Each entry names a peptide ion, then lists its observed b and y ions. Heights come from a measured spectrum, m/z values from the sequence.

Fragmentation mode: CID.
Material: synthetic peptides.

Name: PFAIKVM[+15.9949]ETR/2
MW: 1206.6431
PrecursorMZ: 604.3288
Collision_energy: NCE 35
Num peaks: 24
175.119 5 y1
245.128 33 b2
276.167 67 y2
279.176 1 b5^2
316.166 90 b3
326.160 14 y5^2
390.208 19 y6^2
402.228 14 b7^2
405.209 10 y3
429.250 41 b4
482.268 54 y8^2
517.273 4 b9^2
552.245 38 y4
555.802 42 y9^2
557.345 34 b5
651.313 83 y5
656.413 18 b6
779.408 100 y6
803.448 14 b7
892.492 49 y7
932.491 63 b8
963.529 38 y8
1033.539 7 b9
1110.598 1 y9

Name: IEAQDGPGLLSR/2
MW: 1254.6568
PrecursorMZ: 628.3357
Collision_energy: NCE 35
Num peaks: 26
243.134 38 b2
262.151 27 y2
314.171 15 b3
321.700 1 y6^2
350.211 1 y7^2
375.235 51 y3
407.725 1 y8^2
442.230 13 b4
471.754 6 y9^2
488.319 7 y4
507.272 84 y10^2
545.341 4 y5
557.257 51 b5
571.794 10 y11^2
614.278 10 b6
642.393 47 y6
699.415 100 y7
711.331 2 b7
768.352 4 b8
814.442 85 y8
881.436 26 b9
942.500 34 y9
994.520 20 b10
1013.537 77 y10
1081.552 5 b11
1142.580 3 y11

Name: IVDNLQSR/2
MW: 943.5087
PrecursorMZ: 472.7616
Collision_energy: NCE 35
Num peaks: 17
175.119 2 y1
213.160 23 b2
252.150 1 y4^2
262.151 11 y2
309.172 1 y5^2
328.187 5 b3
366.685 1 y6^2
390.210 16 y3
416.220 5 y7^2
442.230 4 b4
503.294 5 y4
555.314 7 b5
617.337 7 y5
683.372 4 b6
732.363 100 y6
770.404 1 b7
831.432 6 y7

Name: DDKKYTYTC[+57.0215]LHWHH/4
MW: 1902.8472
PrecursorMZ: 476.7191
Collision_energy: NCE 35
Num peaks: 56
147.071 1 y2^2
156.077 89 y1
160.410 1 y3^3
163.089 1 b4^3
180.082 2 b3^2
206.096 2 y4^3
217.443 4 b5^3
231.061 23 b2
240.111 4 y3^2
243.791 3 y5^3
244.129 7 b4^2
251.126 5 b6^3
293.136 7 y2
297.134 5 y6^3
305.480 7 b7^3
325.661 23 b5^2
330.817 5 y7^3
339.163 4 b8^3
359.156 8 b3
365.183 10 y5^2
376.185 21 b6^2
392.506 31 b9^3
430.201 98 b10^3
473.208 1 y10^3
475.887 1 b11^3
479.215 22 y3
487.251 25 b4
495.722 58 y7^2
508.240 18 b8^2
515.907 23 y11^3
537.914 4 b12^3
577.253 58 y8^2
588.255 18 b9^2
596.947 32 y13^3
616.274 29 y4
627.777 100 y9^2
644.798 13 b10^2
650.314 13 b5
709.309 23 y10^2
713.327 31 b11^2
729.358 9 y5
751.362 11 b6
773.356 17 y11^2
806.367 43 b12^2
837.404 2 y12^2
874.896 1 b13^2
889.389 4 y6
914.425 2 b7
990.436 2 y7
1015.473 1 b8
1153.500 1 y8
1175.504 1 b9
1254.547 1 y9
1288.588 1 b10
1417.611 1 y10
1425.647 1 b11

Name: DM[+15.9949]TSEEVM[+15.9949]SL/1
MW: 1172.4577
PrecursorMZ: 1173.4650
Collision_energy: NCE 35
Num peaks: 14
364.117 3 b3
366.169 3 y3
451.149 2 b4
465.238 5 y4
580.192 6 b5
594.280 9 y5
709.234 28 b6
723.323 8 y6
808.303 93 b7
810.355 14 y7
911.403 24 y8
955.338 100 b8
1042.370 92 b9
1058.438 4 y9